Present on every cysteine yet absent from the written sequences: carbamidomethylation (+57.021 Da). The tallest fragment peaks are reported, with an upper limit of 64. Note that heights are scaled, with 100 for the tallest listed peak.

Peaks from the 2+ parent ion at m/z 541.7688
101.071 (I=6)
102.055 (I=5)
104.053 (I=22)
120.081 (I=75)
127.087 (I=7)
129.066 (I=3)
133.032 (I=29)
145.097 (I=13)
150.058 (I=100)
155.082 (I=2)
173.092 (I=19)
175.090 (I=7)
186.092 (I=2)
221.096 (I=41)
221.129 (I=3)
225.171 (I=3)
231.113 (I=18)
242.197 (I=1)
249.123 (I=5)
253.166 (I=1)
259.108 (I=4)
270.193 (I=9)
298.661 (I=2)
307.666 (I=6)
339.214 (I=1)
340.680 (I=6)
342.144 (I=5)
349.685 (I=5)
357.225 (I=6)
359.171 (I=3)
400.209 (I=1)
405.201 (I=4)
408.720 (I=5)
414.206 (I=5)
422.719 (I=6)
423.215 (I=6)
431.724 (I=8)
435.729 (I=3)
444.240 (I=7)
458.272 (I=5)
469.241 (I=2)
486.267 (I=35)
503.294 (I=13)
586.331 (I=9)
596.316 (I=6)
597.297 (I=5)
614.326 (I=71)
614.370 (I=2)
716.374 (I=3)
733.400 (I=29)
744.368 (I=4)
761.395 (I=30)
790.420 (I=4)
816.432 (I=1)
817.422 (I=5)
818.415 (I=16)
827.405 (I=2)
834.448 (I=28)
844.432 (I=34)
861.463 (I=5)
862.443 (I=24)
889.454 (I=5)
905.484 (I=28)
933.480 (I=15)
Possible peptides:
- RISEQFTAM, firm, 99%
Modified residues: none | Molecular formula: C46H75N13O15S | Error: +0.4 ppm | Bonds covered: 7 of 8 | Cleavage: one end was not made by the enzyme
Fragment ions: y1 (150.058), y2 (221.096), b2 (270.193), b3 (357.225), b4 (486.267), b5 (614.326), b5++ (307.666), b6 (761.395), b7 (862.443), b7++ (431.724), b8 (933.480), b2-NH3 (253.166), b3-H2O (339.214), b4-NH3 (469.241), b5-H2O (596.316), b5-NH3 (597.297), b5-H2O++ (298.661), b6-NH3 (744.368), b7-H2O (844.432), b7-H2O++ (422.719), b7-NH3++ (423.215), a2 (242.197), a4 (458.272), a5 (586.331), a6 (733.400), a7 (834.448), a8 (905.484), internal-TA-CO (145.097), internal-TA-H2O (155.082), internal-TA (173.092), internal-FT-CO (221.129), internal-FT-H2O (231.113), internal-FT (249.123), imm. Q (101.071), imm. E (102.055), imm. M (104.053), imm. F (120.081)

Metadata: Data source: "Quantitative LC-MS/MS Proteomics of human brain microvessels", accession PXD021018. Organism of origin: Homo sapiens. Recorded for this sample: material: brain microvessels; extract: tryptic peptides (FASP). The protease here was trypsin. Instrument: Q Exactive HF; fragmentation: HCD.